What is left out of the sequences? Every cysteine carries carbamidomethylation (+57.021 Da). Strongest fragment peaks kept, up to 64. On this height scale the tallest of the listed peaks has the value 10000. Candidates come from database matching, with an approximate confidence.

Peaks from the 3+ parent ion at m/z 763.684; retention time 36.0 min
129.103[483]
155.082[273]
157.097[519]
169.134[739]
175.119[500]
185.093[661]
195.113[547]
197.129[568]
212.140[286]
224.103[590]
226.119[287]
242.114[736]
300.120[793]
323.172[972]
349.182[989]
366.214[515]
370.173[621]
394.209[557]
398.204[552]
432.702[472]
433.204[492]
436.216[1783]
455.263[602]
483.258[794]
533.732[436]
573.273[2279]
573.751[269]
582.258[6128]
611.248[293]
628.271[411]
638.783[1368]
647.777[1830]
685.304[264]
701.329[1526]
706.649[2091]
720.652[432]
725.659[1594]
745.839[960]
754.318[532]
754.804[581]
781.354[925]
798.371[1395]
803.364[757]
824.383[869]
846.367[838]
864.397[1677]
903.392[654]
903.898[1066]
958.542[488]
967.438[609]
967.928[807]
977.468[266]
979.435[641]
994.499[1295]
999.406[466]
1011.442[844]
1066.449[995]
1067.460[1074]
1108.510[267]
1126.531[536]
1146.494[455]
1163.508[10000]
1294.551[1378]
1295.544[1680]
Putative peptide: LGPSGANSGGPVMPSDYQHSSSR isolated at M+1 (65%); or LGPSGAN(+0.98)SGGPVMPSDYQHSSSR (25%)
Precursor neutral mass: 2288.030 Da (M+1 peak)
Peaks accounted for (first sequence):
129.103[483] = ?
155.082[273] = int. GP
157.097[519] = int. PS-CO
169.134[739] = int. PV-CO
175.119[500] = y1+
185.093[661] = int. PS
195.113[547] = ?
197.129[568] = int. PV
212.140[286] = ?
224.103[590] = int. GPS-H2O
226.119[287] = ?
242.114[736] = int. GPS
300.120[793] = int. PSD
323.172[972] = ?
349.182[989] = y3+
366.214[515] = ?
370.173[621] = ?
394.209[557] = b5-H2O+
398.204[552] = ?
432.702[472] = y7++
433.204[492] = y7++ M+1
436.216[1783] = y4+
455.263[602] = a6+
483.258[794] = b6+
533.732[436] = y9++
573.273[2279] = y5+
573.751[269] = y10-NH3++
582.258[6128] = y10++
611.248[293] = ?
628.271[411] = ?
638.783[1368] = y11-H2O++
647.777[1830] = y11++
685.304[264] = ?
701.329[1526] = y6+
706.649[2091] = y21+++
720.652[432] = ?
725.659[1594] = y22+++
745.839[960] = y13++
754.318[532] = ?
754.804[581] = ?
781.354[925] = b10-NH3+
798.371[1395] = b10+
803.364[757] = ?
824.383[869] = ?
846.367[838] = y16++
864.397[1677] = y7+
903.392[654] = y17++
903.898[1066] = y17++ M+1
958.542[488] = ?
967.438[609] = y19++
967.928[807] = ?
977.468[266] = b12-NH3+
979.435[641] = y8+
994.499[1295] = b12+
999.406[466] = ?
1011.442[844] = ?
1066.449[995] = y9+
1067.460[1074] = y9+ M+1
1108.510[267] = b13-NH3+
1126.531[536] = ?
1146.494[455] = y10-NH3+
1163.508[10000] = y10+
1294.551[1378] = y11+
1295.544[1680] = y11+ M+1

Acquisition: Origin (species): Homo sapiens. Enzyme: trypsin. Tandem mass spectra were obtained by HCD.